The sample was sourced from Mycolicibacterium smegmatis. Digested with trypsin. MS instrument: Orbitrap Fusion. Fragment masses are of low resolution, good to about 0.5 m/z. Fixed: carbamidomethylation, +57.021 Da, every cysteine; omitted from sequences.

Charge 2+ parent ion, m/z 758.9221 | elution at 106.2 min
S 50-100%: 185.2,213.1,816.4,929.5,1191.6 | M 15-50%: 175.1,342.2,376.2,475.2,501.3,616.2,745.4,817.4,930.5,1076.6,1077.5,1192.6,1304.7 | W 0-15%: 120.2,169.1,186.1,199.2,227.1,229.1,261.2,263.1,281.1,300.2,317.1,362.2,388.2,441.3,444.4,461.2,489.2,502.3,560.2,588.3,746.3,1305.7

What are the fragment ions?
120.2: imm. F, 175.1: y(1)+, 185.2: a(2)+, 213.1: b(2)+, 229.1: y(2)-NH3+, 300.2: y(3)-NH3+, 317.1: y(3)+, 388.2: y(4)+, 441.3: b(4)+, 501.3: y(5)+, 502.3: y(5)+ 13C, 588.3: b(5)+, 616.2: y(6)+, 745.4: y(7)+, 746.3: y(7)+ 13C, 816.4: y(8)+, 817.4: y(8)+ 13C, 929.5: y(9)+, 930.5: y(9)+ 13C, 1076.6: y(10)+, 1077.5: y(10)+ 13C, 1191.6: y(11)+, 1192.6: y(11)+ 13C, 1304.7: y(12)+, 1305.7: y(12)+ 13C

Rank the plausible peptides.
VLLDFLAEDLAAAR
Probability: 99%

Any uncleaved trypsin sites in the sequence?
None present.